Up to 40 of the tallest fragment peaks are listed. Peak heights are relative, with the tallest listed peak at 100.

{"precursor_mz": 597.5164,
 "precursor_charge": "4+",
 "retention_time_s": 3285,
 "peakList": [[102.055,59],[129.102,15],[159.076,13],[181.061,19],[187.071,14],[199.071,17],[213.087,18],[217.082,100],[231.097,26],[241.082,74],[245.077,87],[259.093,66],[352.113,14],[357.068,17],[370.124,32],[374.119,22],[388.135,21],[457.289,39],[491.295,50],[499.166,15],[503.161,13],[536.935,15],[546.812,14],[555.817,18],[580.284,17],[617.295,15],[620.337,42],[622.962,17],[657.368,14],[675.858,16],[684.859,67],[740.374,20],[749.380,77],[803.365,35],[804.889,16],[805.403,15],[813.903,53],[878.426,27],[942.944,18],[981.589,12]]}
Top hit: DEEEEEEEEEEPVKEAPGKR - 99%
PTMs: none; Elemental formula: C97H151N25O45; Theoretical neutral mass: 2386.0296 Da; Cleavages seen: 12 of 19; Source protein: Nucleolin (NCL, P19338); Residues: 261-280; Species: Homo sapiens; Order not shown by the fragments: D1-E2, P12-K14, E15-A16, P17-R20
Peak assignments: 102.055 [imm E]; 217.082 [a2]; 231.097 [EE-CO internal]; 241.082 [EE-H2O internal]; 245.077 [b2]; 259.093 [EE internal]; 370.124 [EEE-H2O internal]; 374.119 [b3]; 388.135 [EEE internal]; 457.289 [y4]; 491.295 [y9^2]; 503.161 [b4]; 546.812 [y10-H2O^2]; 555.817 [y10^2]; 620.337 [y11^2]; 657.368 [y6]; 675.858 [y12-H2O^2]; 684.859 [y12^2]; 740.374 [y13-H2O^2]; 749.380 [y13^2]; 804.889 [y14-H2O^2]; 813.903 [y14^2]; 878.426 [y15^2]; 942.944 [y16^2]; 981.589 [y9]

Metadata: Sample from Homo sapiens. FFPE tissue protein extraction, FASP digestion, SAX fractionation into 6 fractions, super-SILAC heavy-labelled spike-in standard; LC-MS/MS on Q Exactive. Sample conditions: material: prostate tissue, FFPE radical prostatectomy; extract: whole cell protein extract, FASP digest; method: super-SILAC spike-in, SAX fractionation, Q Exactive. Peptide fragmentation: HCD.